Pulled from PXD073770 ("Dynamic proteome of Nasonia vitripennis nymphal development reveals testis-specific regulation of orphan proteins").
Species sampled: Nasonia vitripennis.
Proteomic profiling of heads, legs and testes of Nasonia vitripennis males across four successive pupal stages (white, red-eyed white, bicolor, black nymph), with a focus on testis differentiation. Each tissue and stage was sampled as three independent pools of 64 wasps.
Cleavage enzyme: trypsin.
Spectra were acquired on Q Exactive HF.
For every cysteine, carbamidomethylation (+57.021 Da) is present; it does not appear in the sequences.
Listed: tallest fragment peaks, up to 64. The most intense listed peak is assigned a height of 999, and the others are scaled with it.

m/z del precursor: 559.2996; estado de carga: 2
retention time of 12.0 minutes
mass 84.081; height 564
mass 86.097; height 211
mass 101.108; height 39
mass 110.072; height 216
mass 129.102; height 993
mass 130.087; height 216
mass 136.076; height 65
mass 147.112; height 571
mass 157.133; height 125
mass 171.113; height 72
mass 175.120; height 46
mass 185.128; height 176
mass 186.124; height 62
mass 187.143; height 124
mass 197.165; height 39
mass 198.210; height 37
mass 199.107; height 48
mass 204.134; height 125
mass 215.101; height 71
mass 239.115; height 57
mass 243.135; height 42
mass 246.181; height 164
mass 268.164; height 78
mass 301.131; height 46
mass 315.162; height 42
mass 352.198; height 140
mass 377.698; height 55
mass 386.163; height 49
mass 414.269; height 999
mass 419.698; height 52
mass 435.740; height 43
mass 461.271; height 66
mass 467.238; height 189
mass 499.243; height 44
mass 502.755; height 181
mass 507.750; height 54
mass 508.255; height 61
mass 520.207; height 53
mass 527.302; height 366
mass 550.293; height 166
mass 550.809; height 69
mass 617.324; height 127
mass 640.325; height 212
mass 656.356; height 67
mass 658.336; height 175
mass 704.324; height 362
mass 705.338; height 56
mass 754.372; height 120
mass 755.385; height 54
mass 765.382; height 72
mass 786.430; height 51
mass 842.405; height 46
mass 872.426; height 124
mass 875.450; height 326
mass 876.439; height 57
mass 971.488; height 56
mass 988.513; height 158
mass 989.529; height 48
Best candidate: LAM[Oxidation]KEDPAVK
Posterior probability: 99%
Mods: oxidation on M3
Intensity explained: 69%
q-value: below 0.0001
Organism: Nasonia vitripennis
Observed mass: 1116.585 Da
Peaks accounted for: 147.112: y1, 246.181: y2, 414.269: y4, 658.336: y6, 786.430: y7, 467.238: y8++, 502.755: y9++, 185.128: b2, 704.324: b6, 872.426: b8, 971.488: b9, 129.102: y1-H2O, 130.087: y1-NH3, 640.325: y6-H2O, 268.164: b3-CH4SO, 157.133: a2, 527.302: prec-CH4SO++, 550.293: prec-H2O++, 171.113: int AV, 520.207: int M[Oxidation]KED, 84.081: Imm-K-NH3, 86.097: Imm-L/I, 101.108: Imm-K